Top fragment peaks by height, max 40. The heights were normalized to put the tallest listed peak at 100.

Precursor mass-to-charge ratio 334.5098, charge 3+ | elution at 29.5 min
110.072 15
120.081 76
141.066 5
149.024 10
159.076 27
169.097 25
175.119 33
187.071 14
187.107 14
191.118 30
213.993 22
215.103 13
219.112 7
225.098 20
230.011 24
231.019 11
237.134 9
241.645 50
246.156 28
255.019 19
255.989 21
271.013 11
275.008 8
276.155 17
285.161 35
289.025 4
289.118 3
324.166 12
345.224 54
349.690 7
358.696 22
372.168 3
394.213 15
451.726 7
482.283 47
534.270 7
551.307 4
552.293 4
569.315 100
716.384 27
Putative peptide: VDAFSHVAR - 0.99
Modifications: none; Molecular formula: C44H68N14O13; Error: -1.5 ppm; Intensity explained: 80%; Bond coverage: 8 of 8
Ions assigned: y5 = 569.32 | Imm-F = 120.08 | y3 = 345.22 | y4²⁺ = 241.65 | y4 = 482.28 | y5²⁺ = 285.16 | y1 = 175.12 | AF-CO internal = 191.12 | y2 = 246.16 | y6 = 716.38 | DA-CO internal = 159.08 | y6²⁺ = 358.70 | SH internal = 225.10 | y5-H2O²⁺ = 276.16 | y7²⁺ = 394.21 | Imm-H = 110.07 | DA internal = 187.07 | a2 = 187.11 | b2 = 215.10 | SHV internal = 324.17 | HV internal = 237.13 | AF internal = 219.11 | y8²⁺ = 451.73 | y6-H2O²⁺ = 349.69 | y5-H2O = 551.31 | y5-NH3 = 552.29 | FSH internal = 372.17

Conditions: Organism of origin: Homo sapiens. Peptides were fragmented with HCD.